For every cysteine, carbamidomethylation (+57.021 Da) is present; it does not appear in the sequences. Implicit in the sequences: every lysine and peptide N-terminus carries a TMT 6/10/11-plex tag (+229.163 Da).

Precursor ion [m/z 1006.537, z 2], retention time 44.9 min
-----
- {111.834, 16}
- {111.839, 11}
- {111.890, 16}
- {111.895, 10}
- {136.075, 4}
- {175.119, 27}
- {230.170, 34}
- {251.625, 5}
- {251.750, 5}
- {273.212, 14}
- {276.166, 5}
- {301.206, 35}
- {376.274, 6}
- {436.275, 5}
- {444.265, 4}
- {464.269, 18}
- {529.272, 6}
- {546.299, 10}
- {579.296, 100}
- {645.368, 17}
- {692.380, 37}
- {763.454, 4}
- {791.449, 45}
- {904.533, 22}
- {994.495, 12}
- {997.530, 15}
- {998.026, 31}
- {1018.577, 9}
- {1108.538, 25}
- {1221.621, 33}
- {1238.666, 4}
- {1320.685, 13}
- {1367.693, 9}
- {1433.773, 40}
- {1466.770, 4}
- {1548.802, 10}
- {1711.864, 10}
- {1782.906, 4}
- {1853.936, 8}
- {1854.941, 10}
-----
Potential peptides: {"AYDLVINGYEVGGGSIR": "99%"}
PTMs: only the fixed ones | Explained intensity: 85% | Bonds covered: 11 of 16 | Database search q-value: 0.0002 | Measured neutral mass: 2011.059 Da | Order not fixed by the main ion series: G8-Y9, G12-I16
Peak annotations: [(579.296, "b3"), (791.449, "b5"), (1433.773, "y14"), (692.380, "b4"), (301.206, "b1"), (230.170, "whole tag"), (1221.621, "y12"), (998.026, "parent-NH3(2+)"), (175.119, "y1"), (1108.538, "y11"), (904.533, "b6"), (464.269, "b2"), (645.368, "y7"), (997.530, "parent-H2O(2+)"), (273.212, "a1"), (1320.685, "y13"), (994.495, "y10"), (1548.802, "y15"), (1711.864, "y16"), (546.299, "y6"), (1367.693, "b10"), (1018.577, "b7"), (529.272, "y6-NH3"), (436.275, "a2"), (136.075, "Imm-Y"), (1238.666, "b9"), (763.454, "a5"), (1466.770, "b11")]

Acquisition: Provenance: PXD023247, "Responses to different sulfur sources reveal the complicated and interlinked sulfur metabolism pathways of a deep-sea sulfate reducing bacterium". Biological source: Oceanidesulfovibrio marinus. Recorded for this sample: run type: fraction series; strain: CS1; material: cells. The proteins had been digested by trypsin. Instrument: Q Exactive Plus, HCD.